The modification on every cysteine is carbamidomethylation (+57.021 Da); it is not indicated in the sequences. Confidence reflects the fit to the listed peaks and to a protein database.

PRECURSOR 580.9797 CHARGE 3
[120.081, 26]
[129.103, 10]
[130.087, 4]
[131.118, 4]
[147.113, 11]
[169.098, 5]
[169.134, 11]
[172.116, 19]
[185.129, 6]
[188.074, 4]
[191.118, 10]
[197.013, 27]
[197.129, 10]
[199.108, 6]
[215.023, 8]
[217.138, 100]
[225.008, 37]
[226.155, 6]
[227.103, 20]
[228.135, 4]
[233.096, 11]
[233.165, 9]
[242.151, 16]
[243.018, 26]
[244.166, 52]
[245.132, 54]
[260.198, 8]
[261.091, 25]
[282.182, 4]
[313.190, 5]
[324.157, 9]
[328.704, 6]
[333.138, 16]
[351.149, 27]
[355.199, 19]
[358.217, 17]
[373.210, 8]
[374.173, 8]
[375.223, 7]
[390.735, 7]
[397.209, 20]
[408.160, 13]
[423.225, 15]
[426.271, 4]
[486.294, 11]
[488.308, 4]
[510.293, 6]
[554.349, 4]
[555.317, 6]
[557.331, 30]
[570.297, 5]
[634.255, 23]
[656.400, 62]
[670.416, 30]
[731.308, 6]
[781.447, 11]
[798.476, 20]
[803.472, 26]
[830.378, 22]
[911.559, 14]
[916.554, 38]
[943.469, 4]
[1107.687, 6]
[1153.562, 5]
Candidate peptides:
1) MEFPEPVIQIAIEPK (99%)
PTMs: none; Molecular formula: C81H129N17O23S; Calculated monoisotopic mass: 1739.9168 Da; Explained intensity: 40%; Bonds covered: 12 of 14; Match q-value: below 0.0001; Precursor neutral mass: 1739.917 Da
Fragment annotation:
ion	m/z
immonium F	120.081
y1-H2O	129.103
y1-NH3	130.087
y1	147.113
y2-H2O	226.155
a2	233.096
y2	244.166
b2	261.091
int. QIA	313.190
int. PEP	324.157
y3-H2O	355.199
y3	373.210
int. EFP	374.173
y7-H2O^2	390.735
b3	408.160
int. PEPV	423.225
int. IQIA	426.271
y4	486.294
y10^2	554.349
y5	557.331
b5	634.255
y6	670.416
b6	731.308
y7-NH3	781.447
y7	798.476
b7	830.378
y8	911.559
b8	943.469
y10	1107.687

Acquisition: The enzyme used for digestion was trypsin. Data acquired on Q Exactive.